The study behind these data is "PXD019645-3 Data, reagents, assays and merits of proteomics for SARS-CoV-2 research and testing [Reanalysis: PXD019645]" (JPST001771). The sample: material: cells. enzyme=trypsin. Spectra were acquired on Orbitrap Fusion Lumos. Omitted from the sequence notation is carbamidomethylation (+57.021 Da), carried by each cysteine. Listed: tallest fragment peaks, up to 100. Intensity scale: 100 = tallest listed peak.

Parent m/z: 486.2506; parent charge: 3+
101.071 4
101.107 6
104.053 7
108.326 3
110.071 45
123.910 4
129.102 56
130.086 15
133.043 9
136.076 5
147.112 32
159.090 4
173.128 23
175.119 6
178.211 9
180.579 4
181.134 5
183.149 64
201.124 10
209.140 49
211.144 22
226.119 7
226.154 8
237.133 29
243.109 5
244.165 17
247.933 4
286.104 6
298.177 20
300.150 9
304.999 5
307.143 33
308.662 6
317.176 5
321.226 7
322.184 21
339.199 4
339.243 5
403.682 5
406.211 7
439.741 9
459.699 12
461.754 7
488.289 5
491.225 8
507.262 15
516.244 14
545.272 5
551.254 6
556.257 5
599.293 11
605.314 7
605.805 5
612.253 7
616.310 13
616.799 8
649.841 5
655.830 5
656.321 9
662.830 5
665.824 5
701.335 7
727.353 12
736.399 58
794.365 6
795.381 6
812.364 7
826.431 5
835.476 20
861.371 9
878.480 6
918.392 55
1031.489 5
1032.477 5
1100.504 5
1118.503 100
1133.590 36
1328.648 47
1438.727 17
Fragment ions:
101.107 a1
110.071 imm. H
129.102 y1-H2O
130.086 y1-NH3
133.043 imm. C(cam)
147.112 y1
173.128 internal IS-CO
183.149 internal PI-CO
201.124 internal IS
211.144 internal PI
226.154 b2
298.177 internal PIS
307.143 y2
321.226 b3-H2O
339.243 b3
406.211 y3
459.699 y8++
507.262 y4
516.244 y9++
551.254 y10-NH3++
616.310 y11++
655.830 b12++
656.321 y12-NH3++
701.335 y6
861.371 y7
918.392 y8
1031.489 y9
1100.504 y10-H2O
1118.503 y10
1133.590 b11-NH3
1328.648 y12
Possible identities: {"KPISLGCGHTVCK": "99%"}
Molecular formula: C61H105N19O18S2; Cleavages seen: 11 of 12